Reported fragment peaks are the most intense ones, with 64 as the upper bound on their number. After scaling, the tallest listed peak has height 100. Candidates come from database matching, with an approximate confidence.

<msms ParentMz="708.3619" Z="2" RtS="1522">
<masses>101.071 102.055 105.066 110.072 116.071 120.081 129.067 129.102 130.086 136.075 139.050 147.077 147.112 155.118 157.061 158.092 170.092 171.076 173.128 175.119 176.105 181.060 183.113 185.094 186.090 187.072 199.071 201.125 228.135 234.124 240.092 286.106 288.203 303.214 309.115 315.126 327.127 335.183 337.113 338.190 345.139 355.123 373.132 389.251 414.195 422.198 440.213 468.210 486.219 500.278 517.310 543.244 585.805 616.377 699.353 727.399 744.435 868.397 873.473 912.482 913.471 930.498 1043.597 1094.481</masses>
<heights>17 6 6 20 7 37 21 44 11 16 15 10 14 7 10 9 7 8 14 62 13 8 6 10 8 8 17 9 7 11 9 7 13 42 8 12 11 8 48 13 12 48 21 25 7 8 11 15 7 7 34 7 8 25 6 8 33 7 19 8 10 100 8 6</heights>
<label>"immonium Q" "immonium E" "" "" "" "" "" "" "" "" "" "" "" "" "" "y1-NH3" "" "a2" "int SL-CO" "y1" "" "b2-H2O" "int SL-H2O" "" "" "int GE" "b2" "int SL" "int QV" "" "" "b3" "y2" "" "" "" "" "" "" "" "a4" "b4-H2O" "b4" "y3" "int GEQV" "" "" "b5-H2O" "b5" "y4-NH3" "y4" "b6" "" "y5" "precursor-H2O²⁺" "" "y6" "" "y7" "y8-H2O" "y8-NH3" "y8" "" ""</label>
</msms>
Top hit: [-17.0265]-QSSSLGEQVQTLR, 99%
PTMs: cyclisation to pyroglutamate on the N-terminus
Molecular formula: C58H98N18O23
Monoisotopic mass: 1414.7052 Da
Precursor error: +2.8 ppm
Explained intensity: 55%
Cleavages seen: 11 of 12
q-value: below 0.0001
Source protein: Rootletin (Crocc, Q8CJ40)
Protein's organism: Mus musculus
Residues the ladder does not order: Q1-S2

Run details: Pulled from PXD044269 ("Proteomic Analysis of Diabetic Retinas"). This sample is of Mus musculus origin. The sample: strain: C57BL/6J; material: retina; extract: global proteome (no glycan enrichment). Enzyme used for proteolysis: trypsin. Instrument: LTQ Orbitrap Velos, HCD.